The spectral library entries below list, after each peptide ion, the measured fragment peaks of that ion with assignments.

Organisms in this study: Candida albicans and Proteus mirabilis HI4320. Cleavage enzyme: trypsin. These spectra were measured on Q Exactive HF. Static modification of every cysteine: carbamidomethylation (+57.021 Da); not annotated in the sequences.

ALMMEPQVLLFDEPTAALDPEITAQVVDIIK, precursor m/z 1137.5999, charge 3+
(120.081 32) immonium F
(129.103 15) y_1-H2O
(130.087 14) y_1-NH3
(147.113 29) y_1
(157.133 25) a_2
(171.113 17)
(175.119 20)
(181.097 47)
(185.128 45) b_2
(199.108 56)
(199.181 14)
(226.119 63)
(227.102 95)
(227.175 19)
(245.132 15)
(252.134 34) int. PTA-H2O
(260.198 24) y_2
(261.090 19)
(270.146 33) int. PTA
(301.152 18) int. TAQ
(314.172 18) int. VVD
(316.170 65) b_3
(325.187 100) int. PQV
(332.128 24)
(340.187 32) int. PEI
(341.183 35) int. PTAA
(342.130 40) int. DEP
(358.217 13)
(373.281 15) y_3
(392.139 24)
(400.224 15)
(423.227 14)
(438.270 46) int. PQVL
(445.212 21)
(447.211 20) b_4
(463.168 14)
(488.310 49) y_4
(509.312 15)
(548.263 13)
(551.359 33) int. PQVLL
(569.296 41) int. PTAALD
(570.292 16)
(576.255 25) b_5
(587.378 33) y_5
(614.316 19)
(617.328 13)
(640.333 38) int. PEITAQ
(686.446 26) y_6
(727.402 17)
(739.396 24)
(813.446 19)
(814.484 21)
(838.465 15)
(854.435 16)
(885.540 31) y_8
(900.425 26) b_8
(942.490 22)
(953.487 26)
(986.584 44) y_9
(1013.511 24) b_9
(1099.675 27) y_10
(1126.588 22) b_10
(1325.771 86) y_12
(1440.786 43) y_13
Estimated confidence: firm, 99%

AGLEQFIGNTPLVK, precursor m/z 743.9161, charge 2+
(120.081 35) immonium F
(129.066 18) b_2
(129.102 25) y_1-H2O
(130.086 24) y_1-NH3
(136.076 13)
(142.123 7)
(143.118 25) int. GL-CO
(147.077 7)
(147.112 25) y_1
(152.107 8)
(159.091 8)
(169.134 8)
(171.113 16) int. GL
(173.129 12)
(175.119 14)
(183.112 7)
(183.149 16) int. PL-CO
(187.144 15)
(193.109 8)
(197.128 21)
(199.180 10)
(201.123 22)
(211.144 34) int. PL
(215.139 18) int. LE-CO
(216.097 7) int. NT
(229.118 13)
(231.113 8)
(233.129 6)
(233.164 8)
(240.097 19) int. EQ-H2O
(242.149 30) b_3
(243.132 16) int. LE
(245.077 8)
(246.180 26) y_2
(248.139 6) int. QF-CO
(258.108 20) int. EQ
(267.114 8)
(273.118 8) int. GNT
(276.133 10) int. QF
(280.167 7)
(300.155 14) int. GLE
(302.820 7)
(310.212 23) int. PLV
(343.198 9) a_4
(344.146 13)
(371.193 23) b_4
(387.167 15)
(456.317 100) y_4
(465.246 6)
(473.239 8)
(499.255 6) b_5
(500.252 6)
(503.294 15)
(557.364 9) y_5
(564.316 8)
(565.311 6)
(582.321 6)
(728.426 55) y_7
(834.387 9)
(841.512 29) y_8
(963.433 10)
(988.583 23) y_9
(1099.613 9) y_10-NH3
(1100.480 10)
Estimated confidence: firm, 99%

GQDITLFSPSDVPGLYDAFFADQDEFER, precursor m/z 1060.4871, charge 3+
(120.081 100) immonium F
(129.102 15)
(136.075 79) immonium Y
(155.081 41) int. PG
(171.113 15) int. GL
(175.119 73) y_1
(183.150 20)
(186.087 17) b_2
(187.144 13) int. IT-CO
(197.128 17) int. VP
(201.124 19) int. DI-CO
(215.139 29) int. IT
(229.118 21) int. DI
(240.171 13)
(243.133 25)
(244.092 21) int. QD
(261.124 14)
(267.148 13)
(268.166 40) int. PGL
(279.097 23) int. YD
(282.107 12) int. PSD-H2O
(284.088 15) b_3-NH3
(300.118 43) int. PSD
(301.114 51) b_3
(302.805 49)
(312.154 14) int. DVP
(330.165 15) int. DIT
(369.178 12) int. DVPG
(371.191 16)
(386.207 13)
(387.151 28) int. SPSD
(392.182 12) int. LYD
(399.188 14) int. PSDV
(403.231 18)
(425.239 14)
(431.229 14) int. PGLY
(443.242 11)
(451.229 31) y_3
(458.227 16)
(486.221 15)
(500.248 21)
(515.247 12) b_5
(546.254 78) int. PGLYD
(580.269 60) y_4
(617.295 20) int. PGLYDA
(662.303 12)
(695.295 25) y_5
(775.392 17) b_7
(800.376 12)
(806.334 20) y_6-NH3
(823.355 68) y_6
(938.382 50) y_7
(1009.415 89) y_8
(1090.534 13)
(1092.627 11)
(1156.494 65) y_9
(1157.479 44)
(1158.499 19)
(1303.543 32) y_10
(1304.548 33) y_10 M+1
(1374.593 23) y_11
(1489.620 12) y_12
(1490.610 17)
(1919.812 19) y_16
Estimated confidence: firm, 99%

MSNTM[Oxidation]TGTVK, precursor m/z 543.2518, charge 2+
(129.102 100) y_1-H2O
(130.087 33) y_1-NH3
(135.540 7)
(138.055 10)
(143.081 10)
(146.064 80)
(147.113 46) y_1
(157.061 11)
(158.094 11)
(167.082 11)
(171.076 10)
(173.075 7)
(175.119 36)
(183.150 15)
(184.675 6)
(189.873 7)
(191.085 70) a_2
(202.083 12)
(216.098 8)
(219.080 26) b_2
(242.114 14)
(246.182 19) y_2
(249.091 13)
(252.347 7)
(253.165 8)
(259.075 9)
(267.114 11)
(285.119 10)
(307.119 11)
(315.118 8)
(341.184 9)
(347.230 16) y_3
(386.241 12) y_4-H2O
(394.750 7)
(404.253 33) y_4
(487.288 14) y_5-H2O
(505.298 54) y_5
(556.322 28)
(564.231 8)
(578.001 9)
(588.337 30) y_6-CH4SO
(652.331 22) y_6
(671.367 9)
(689.386 34) y_7-CH4SO
(746.336 10)
(753.381 26) y_7
(786.412 14)
(803.429 37) y_8-CH4SO
(857.441 32)
(858.458 11)
(867.426 21) y_8
(872.450 10)
(873.444 11)
(890.451 46)
(937.433 15) y_9-NH3
(954.455 22) y_9
(955.441 9)
(956.516 12)
Estimated confidence: firm, 99%